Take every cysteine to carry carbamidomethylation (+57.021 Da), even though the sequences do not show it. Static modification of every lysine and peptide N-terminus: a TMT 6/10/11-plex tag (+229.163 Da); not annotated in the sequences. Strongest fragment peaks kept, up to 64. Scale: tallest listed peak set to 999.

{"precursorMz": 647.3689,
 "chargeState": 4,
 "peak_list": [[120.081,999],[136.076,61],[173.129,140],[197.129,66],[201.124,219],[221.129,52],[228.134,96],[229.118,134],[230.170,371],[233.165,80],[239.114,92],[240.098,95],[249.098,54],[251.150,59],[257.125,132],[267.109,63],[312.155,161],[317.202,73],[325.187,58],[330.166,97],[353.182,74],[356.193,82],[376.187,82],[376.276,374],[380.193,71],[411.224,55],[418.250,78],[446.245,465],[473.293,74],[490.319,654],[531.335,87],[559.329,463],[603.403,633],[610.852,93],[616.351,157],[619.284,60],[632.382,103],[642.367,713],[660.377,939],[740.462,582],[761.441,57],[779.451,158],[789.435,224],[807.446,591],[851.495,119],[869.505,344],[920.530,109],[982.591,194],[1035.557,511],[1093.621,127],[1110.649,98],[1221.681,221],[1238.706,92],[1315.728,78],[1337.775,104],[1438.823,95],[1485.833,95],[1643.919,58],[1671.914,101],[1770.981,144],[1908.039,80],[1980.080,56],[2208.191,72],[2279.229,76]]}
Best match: SELTFLDLTVQQIEHLNK
Confidence: very strong
Molecular formula: C111[13C]8H194N26[15N]2O35; Calculated mass: 2585.4470 Da; Residues whose order the peaks leave open: none
Explained peaks: 120.081 = Imm-F; 660.377 = b4; 642.367 = b4-H2O; 490.319 = y2; 603.403 = y3; 807.446 = b5; 740.462 = y4; 1035.557 = b7; 446.245 = b2; 559.329 = b3; 376.276 = y1; 230.170 = intact tag; 869.505 = y5; 789.435 = b5-H2O; 1221.681 = y8-NH3; 201.124 = internal TV; 982.591 = y6; 312.155 = internal DLT-H2O; 779.451 = a5; 173.129 = internal TV-CO; 229.118 = internal LD; 257.125 = internal QQ; 1093.621 = y7-NH3; 851.495 = y5-H2O; 920.530 = b6; 1337.775 = y9; 632.382 = a4; 1110.649 = y7; 330.166 = internal DLT; 228.134 = internal VQ; 1438.823 = y10; 610.852 = y8-H2O++; 239.114 = internal EH-CO; 1238.706 = y8; 531.335 = a3; 376.187 = internal FLD; 356.193 = internal VQQ; 418.250 = a2; 473.293 = y2-NH3; 317.202 = b1; 380.193 = internal IEH; 267.109 = internal EH; 251.150 = internal HL; 249.098 = internal EH-H2O

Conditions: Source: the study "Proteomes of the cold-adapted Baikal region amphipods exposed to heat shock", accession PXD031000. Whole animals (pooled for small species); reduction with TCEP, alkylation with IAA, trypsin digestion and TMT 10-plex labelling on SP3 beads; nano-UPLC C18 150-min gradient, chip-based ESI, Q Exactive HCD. Conditions of this sample: organism: Eulimnogammarus verrucosus; material: whole body; mixed conditions: heat shock (24.6 °C, 24 h), control 6 °C before and after exposition, pooled reference. The protease used was trypsin. Data acquired on Q Exactive. These are deconvoluted peaks, so an ion of higher charge, the precursor included, can appear at its 1+ m/z.